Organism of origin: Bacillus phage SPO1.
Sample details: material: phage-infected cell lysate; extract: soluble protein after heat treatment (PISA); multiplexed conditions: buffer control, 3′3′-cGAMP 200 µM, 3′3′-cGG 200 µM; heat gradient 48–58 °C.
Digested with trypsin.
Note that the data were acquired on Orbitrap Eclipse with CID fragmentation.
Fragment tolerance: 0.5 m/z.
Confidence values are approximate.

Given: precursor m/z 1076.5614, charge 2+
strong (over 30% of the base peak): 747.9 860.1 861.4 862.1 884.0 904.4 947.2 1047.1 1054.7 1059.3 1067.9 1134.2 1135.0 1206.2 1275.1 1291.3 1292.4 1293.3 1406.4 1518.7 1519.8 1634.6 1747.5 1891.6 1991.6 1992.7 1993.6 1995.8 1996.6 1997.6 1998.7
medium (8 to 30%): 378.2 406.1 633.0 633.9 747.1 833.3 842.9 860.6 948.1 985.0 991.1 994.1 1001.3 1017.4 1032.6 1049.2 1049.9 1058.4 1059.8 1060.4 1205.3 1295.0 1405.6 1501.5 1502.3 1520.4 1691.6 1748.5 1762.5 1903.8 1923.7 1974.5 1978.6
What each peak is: 633.9 = y6+, 861.4 = y8+ +NL, 1047.1 = y10+ +GE, 1134.2 = y11+ +S, 1205.3 = y12+ +A, 1292.4 = y13+ +S, 1519.8 = y15+ +NL, 406.1 = b1+ +[TMTpro]-T, 633.0 = b3+ +IN, 860.6 = b5+ +NL, 947.2 = b6+ +S, 1291.3 = b10+, 1518.7 = b12+ +NL, 1001.3 = b7-NH3+, 378.2 = a1+, 747.1 = y7+ or b4+, 1405.6 = y14+ or b11+, 1501.5 = y15-H2O+ or b12-NH3+, 948.1 = b6+ isotope, 1293.3 = y13+ isotope
Peptide: [TMTpro]-TINNLSASGENLTAAESR
Probability: 0.99
Other candidates: nothing close
PTMs: a TMTpro tag on the N-terminus
Chemical formula: C82[13C]7H151N25[15N]2O34
Theoretical neutral mass: 2151.1092 Da
Precursor mass error: -0.5 ppm
Bonds covered: 8 of 17
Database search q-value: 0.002